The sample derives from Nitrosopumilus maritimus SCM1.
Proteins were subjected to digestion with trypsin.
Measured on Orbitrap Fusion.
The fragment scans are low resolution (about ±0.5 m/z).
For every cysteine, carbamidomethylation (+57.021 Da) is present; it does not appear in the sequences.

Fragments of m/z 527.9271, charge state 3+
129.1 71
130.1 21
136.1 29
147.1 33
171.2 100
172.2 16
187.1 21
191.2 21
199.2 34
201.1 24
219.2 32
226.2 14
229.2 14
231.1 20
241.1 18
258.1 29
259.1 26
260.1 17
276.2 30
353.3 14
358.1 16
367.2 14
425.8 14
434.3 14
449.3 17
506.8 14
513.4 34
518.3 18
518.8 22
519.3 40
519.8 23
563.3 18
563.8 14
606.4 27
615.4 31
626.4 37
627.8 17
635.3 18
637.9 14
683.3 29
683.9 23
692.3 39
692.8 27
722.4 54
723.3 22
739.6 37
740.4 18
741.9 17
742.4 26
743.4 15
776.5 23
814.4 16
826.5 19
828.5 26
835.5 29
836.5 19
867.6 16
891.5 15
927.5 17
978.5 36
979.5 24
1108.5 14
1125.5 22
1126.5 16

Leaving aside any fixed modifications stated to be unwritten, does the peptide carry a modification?
Nope.

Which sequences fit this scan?
VVEEFSDGISKDEK
ID confidence: 99%

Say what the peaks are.
129.1 [y1-H2O], 147.1 [y1], 171.2 [a2], 199.2 [b2], 258.1 [y2-H2O], 276.2 [y2], 519.3 [y4], 563.3 [y10 2+], 606.4 [y5], 627.8 [y11 2+], 692.3 [y12 2+], 741.9 [y13 2+], 776.5 [y7], 891.5 [y8], 978.5 [y9], 979.5 [y9 isotope], 1108.5 [y10-NH3], 1125.5 [y10], 1126.5 [y10 isotope]